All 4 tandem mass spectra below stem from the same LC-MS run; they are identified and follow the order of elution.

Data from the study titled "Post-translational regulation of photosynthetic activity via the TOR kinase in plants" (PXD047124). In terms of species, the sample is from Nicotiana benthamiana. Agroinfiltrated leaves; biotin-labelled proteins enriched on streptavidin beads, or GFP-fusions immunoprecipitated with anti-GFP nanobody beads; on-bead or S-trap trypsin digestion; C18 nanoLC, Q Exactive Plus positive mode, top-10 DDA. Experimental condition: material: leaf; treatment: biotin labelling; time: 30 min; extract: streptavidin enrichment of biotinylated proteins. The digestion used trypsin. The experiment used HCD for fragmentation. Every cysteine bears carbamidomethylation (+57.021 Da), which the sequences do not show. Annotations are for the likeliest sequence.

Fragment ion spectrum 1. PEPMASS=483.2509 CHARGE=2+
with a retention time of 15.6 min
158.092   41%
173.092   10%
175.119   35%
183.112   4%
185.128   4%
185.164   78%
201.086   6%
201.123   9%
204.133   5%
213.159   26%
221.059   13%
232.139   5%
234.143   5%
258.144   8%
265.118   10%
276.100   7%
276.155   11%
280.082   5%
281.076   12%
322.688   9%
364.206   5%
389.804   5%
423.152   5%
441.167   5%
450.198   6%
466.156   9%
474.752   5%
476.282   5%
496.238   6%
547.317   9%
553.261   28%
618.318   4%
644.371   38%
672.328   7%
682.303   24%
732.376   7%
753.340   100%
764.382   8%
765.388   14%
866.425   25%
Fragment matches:
mz,ion
276.155,y(2)
496.238,y(4)
553.261,y(5)
682.303,y(6)
753.340,y(7)
866.425,y(8)
213.159,b(2)
258.144,y(2)-H2O
672.328,b(7)-H2O
185.164,a(2)
173.092,AE-CO internal
185.128,LA internal
201.086,AE internal
Candidate peptides:
#1 VLAEGGYEK | 99%
Explained intensity: 54% | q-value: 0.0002 | Measured neutral mass: 964.487 Da

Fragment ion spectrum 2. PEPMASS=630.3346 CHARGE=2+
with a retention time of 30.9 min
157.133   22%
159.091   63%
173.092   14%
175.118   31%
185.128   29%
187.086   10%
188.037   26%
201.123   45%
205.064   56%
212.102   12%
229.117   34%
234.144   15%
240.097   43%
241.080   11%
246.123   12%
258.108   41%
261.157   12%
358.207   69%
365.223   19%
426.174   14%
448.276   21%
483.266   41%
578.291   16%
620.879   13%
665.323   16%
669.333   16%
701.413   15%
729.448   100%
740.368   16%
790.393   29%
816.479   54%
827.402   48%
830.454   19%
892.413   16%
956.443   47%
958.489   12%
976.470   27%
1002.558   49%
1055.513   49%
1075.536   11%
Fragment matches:
mz,ion
234.144,y(2)
448.276,y(4)
729.448,y(7)
816.479,y(8)
1002.558,y(9)
258.108,b(2)
240.097,b(2)-H2O
241.080,b(2)-NH3
426.174,b(3)-H2O
159.091,W immonium
Candidate peptides:
#1 EQWSPALTISK | 95%
Explained intensity: 34% | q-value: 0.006 | Measured neutral mass: 1258.655 Da
Likely co-fragmented peptide: TAENFANFTGEQGYPGGK, 3+, precursor 629.95. Ions: b(2) 173.092, y(3) 261.157, y(4) 358.207, y(6) 578.291, y(9) 892.413

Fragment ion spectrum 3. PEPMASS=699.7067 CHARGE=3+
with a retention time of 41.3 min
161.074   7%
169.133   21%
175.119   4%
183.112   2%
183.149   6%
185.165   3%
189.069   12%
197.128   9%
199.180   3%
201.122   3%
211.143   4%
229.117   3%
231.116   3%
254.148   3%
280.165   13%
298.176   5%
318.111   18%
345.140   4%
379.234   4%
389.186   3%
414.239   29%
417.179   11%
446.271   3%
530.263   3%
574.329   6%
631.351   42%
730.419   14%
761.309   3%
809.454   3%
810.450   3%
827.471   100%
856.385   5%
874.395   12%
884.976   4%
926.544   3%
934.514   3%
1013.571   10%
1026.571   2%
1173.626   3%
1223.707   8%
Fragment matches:
mz,ion
175.119,y(1)
446.271,y(4)
574.329,y(6)
631.351,y(7)
730.419,y(8)
827.471,y(9)
414.239,y(9)++
926.544,y(10)
1013.571,y(11)
1223.707,y(13)
189.069,b(2)
318.111,b(3)
417.179,b(4)
530.263,b(5)
874.395,b(9)
809.454,y(9)-H2O
810.450,y(9)-NH3
856.385,b(9)-H2O
161.074,a(2)
389.186,a(4)
169.133,VP-CO internal
183.112,IS-H2O internal
183.149,PI-CO internal
197.128,VP internal
201.122,IS internal
211.143,PI internal
229.117,EV internal
254.148,PVG internal
280.165,PIS-H2O internal
298.176,PIS internal
345.140,DTGA internal
Candidate peptides:
#1 GMEVIDTGAPISVPVGGATLGR | 99%
Explained intensity: 93% | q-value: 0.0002 | Measured neutral mass: 2096.098 Da

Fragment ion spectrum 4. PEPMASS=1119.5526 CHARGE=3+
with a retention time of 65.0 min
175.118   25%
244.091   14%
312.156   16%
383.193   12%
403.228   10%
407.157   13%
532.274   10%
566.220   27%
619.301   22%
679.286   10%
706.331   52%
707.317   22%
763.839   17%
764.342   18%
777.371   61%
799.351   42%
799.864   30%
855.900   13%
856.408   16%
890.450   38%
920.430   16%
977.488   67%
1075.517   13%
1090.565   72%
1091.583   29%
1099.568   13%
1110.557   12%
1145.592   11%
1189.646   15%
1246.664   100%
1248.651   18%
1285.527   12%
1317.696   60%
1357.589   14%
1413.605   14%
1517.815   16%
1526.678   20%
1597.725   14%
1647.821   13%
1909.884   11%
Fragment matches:
mz,ion
175.118,y(1)
403.228,y(3)
532.274,y(4)
619.301,y(5)
706.331,y(6)
777.371,y(7)
890.450,y(8)
977.488,y(9)
1090.565,y(10)
1189.646,y(11)
1246.664,y(12)
1317.696,y(13)
1517.815,y(15)
566.220,b(5)
1285.527,b(12)
1413.605,b(14)
1526.678,b(15)
1597.725,b(16)
Candidate peptides:
#1 YSSNNPESSTFAAGIALESLAGVISLASSEIDR | 99%
Explained intensity: 63% | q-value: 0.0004 | Measured neutral mass: 3355.636 Da